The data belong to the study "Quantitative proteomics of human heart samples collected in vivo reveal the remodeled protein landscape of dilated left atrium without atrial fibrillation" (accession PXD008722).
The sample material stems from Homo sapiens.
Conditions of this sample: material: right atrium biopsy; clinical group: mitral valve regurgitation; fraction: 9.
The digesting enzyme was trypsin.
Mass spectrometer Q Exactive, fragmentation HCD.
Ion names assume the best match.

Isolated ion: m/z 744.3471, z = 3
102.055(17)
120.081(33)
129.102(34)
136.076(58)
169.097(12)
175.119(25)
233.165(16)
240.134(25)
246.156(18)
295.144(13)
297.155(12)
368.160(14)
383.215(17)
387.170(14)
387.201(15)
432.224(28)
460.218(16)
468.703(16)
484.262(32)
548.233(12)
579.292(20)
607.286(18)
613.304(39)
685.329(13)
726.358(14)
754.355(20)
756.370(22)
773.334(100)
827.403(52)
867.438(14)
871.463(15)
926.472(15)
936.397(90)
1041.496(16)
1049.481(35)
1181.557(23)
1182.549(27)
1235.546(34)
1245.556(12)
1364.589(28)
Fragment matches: 175.119 y1, 246.156 y2, 383.215 y3, 484.262 y4, 613.304 y5, 773.334 y6, 387.170 y6 2+, 936.397 y7, 468.703 y7 2+, 1049.481 y8, 1235.546 y10, 1364.589 y11, 240.134 b2, 297.155 b3, 460.218 b4, 607.286 b5, 754.355 b6, 867.438 b7, 1182.549 b10, 295.144 b5-H2O 2+, 432.224 a4, 579.292 a5, 726.358 a6, 368.160 int GYF, 102.055 immonium E, 120.081 immonium F, 136.076 immonium Y
Interpretation: [-17.0265]-QKGYFFIEGELYC[+57.0215]ETHAR, 99%
Mods: cyclisation to pyroglutamate on the N-terminus and carbamidomethylation on C13
Calculated mass: 2230.0153 Da
Intensity explained: 75%
Order not fixed by the main ion series: Q1-K2, G9-E10